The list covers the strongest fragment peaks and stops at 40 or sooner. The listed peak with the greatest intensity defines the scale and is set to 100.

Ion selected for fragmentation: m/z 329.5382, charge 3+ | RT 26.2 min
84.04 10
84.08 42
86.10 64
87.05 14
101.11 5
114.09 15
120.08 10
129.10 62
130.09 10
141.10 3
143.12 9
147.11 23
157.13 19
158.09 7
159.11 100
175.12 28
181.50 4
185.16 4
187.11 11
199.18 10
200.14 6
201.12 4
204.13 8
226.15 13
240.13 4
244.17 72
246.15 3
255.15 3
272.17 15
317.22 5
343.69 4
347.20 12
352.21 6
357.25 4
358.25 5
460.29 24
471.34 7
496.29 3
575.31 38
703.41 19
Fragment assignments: {"y1": 175.12, "y2": 246.15, "y3": 347.20, "y4": 460.29, "y5": 575.31, "y6": 703.41, "y6^2+": 352.21, "y1-NH3": 158.09, "y6-NH3^2+": 343.69, "a2": 143.12, "imm. K-NH3": 84.08, "imm. L/I": 86.10, "imm. K": 101.11}
Proposed peptide: VAIKDITAR [99%]
Molecular formula: C43H79N13O13
Monoisotopic mass: 985.5920 Da
Error: +0.7 ppm
Intensity explained: 37%
Bonds covered: 6 of 8
Species: Toxoplasma gondii
Order not fixed by the main ion series: V1-I3

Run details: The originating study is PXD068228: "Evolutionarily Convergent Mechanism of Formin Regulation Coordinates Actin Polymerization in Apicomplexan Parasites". Sample: Toxoplasma gondii ME49. Sample details: strain: ME49; extract: in-gel tryptic digest. Proteins were cut into peptides with trypsin. Spectra were acquired on Orbitrap Eclipse.